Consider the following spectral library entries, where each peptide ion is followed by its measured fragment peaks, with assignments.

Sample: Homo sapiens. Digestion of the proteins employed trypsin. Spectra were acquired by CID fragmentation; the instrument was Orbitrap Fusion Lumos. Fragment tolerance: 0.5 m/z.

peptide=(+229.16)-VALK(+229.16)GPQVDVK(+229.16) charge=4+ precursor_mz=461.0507
187.05: 26
215.15: 49
226.10: 12
230.19: 22
238.21: 39
283.10: 19
286.57: 11
295.86: 73
314.15: 15
320.96: 14
336.31: 42
342.23: 19
345.41: 120 "y4^2+"
346.12: 13
347.99: 83
354.69: 118
360.22: 11
362.24: 14
375.32: 33
376.24: 892 "y1"
377.19: 166 "y1 isotope"
378.29: 17
378.97: 14
380.93: 11
385.14: 418
389.00: 23
390.13: 18
397.16: 11
400.32: 23
403.13: 26
404.95: 20
408.81: 101
411.33: 112
415.31: 12
416.76: 13
418.15: 1000
419.83: 267
424.65: 35
427.74: 43
431.25: 13
433.30: 27
434.22: 19
435.76: 224 "b4^2+"
436.43: 189
437.41: 12
439.63: 12
440.30: 36
441.23: 14
443.17: 122
444.22: 56
445.05: 14
446.42: 13
447.28: 38
448.30: 31
450.55: 63
451.34: 30
452.55: 140
455.15: 29
464.43: 59
473.30: 27
474.42: 23
475.41: 175 "y2"
476.34: 50 "y2 isotope"
477.45: 19
480.20: 73
484.02: 39
486.30: 16
489.46: 794
490.10: 128
497.27: 78
498.28: 29
512.69: 12
513.46: 28 "b3"
519.86: 11
526.96: 12
539.23: 22
546.35: 24
547.28: 34
572.38: 27
576.90: 288 "b7^2+"
577.52: 314
589.42: 11
590.43: 238 "y3"
591.41: 110 "y3 isotope"
592.19: 21
596.33: 13
603.23: 39
618.30: 13
626.63: 304 "b8^2+"
627.90: 20
652.95: 13
671.44: 23
672.34: 12
675.61: 34
684.12: 676 "b9^2+"
685.03: 73
686.22: 15
689.52: 90 "y4"
690.48: 28 "y4 isotope"
708.42: 20
ID confidence: 99%

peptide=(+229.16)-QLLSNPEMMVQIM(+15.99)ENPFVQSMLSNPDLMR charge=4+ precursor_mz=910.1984
419.27: 91 "y3"
472.30: 76
498.03: 71
506.32: 267
559.37: 73
571.92: 496
584.30: 78 "b3"
631.32: 853 "y5"
632.31: 254 "y5 isotope"
637.47: 888
638.37: 111
671.91: 79
673.31: 93
687.00: 855
687.94: 92
702.01: 77
718.06: 80
741.31: 81
745.40: 633 "y6"
746.45: 196 "y6 isotope"
750.64: 302
771.68: 79
777.29: 73
783.52: 434
784.60: 149
785.57: 455 "b5"
786.55: 97 "b5 isotope"
789.97: 100
804.83: 131
807.67: 1000
808.63: 85
817.75: 158
818.58: 110
825.85: 74
828.99: 87
832.44: 858 "y7"
833.45: 193 "y7 isotope"
834.36: 83
842.81: 92
849.06: 600
855.10: 579
875.16: 317 "y15^2+"
876.00: 85
881.02: 322
889.15: 299
889.93: 213
892.70: 626
898.44: 268
899.11: 96
926.54: 71
930.62: 76 "y16-H2O^2+"
936.44: 615
939.43: 103 "y16^2+"
945.53: 997 "y8"
946.52: 341 "y8 isotope"
965.47: 349
982.63: 98
993.51: 124 "b15-H2O^2+ or b7-H2O"
1002.72: 319 "b15^2+"
1003.46: 157
1004.48: 91
1011.62: 191 "b7"
1012.78: 260
1013.67: 451
1054.74: 103
1059.61: 78 "y9-NH3"
1067.97: 76
1069.83: 382 "y18^2+"
1070.57: 113
1076.56: 123 "y9"
1116.18: 194
1125.12: 356
1126.52: 89
1128.92: 81
1133.81: 524 "y19^2+"
1134.60: 158
1142.58: 260 "b8"
1143.57: 131 "b8 isotope"
1149.54: 86
1157.16: 111
1158.02: 88
1160.55: 89
1163.67: 205 "y10"
1164.64: 115 "y10 isotope"
1174.39: 491 "b18^2+"
1175.20: 105
1183.38: 99 "y20^2+"
1206.79: 133
1219.61: 77
1242.27: 99
1272.58: 110
1273.55: 217 "b9 or y11-H2O"
1274.57: 73
1286.53: 74
1318.65: 76
1372.71: 283 "b10"
1373.83: 100 "b10 isotope"
1374.81: 73
1500.70: 93 "b11"
1613.84: 117 "b12"
ID confidence: 99%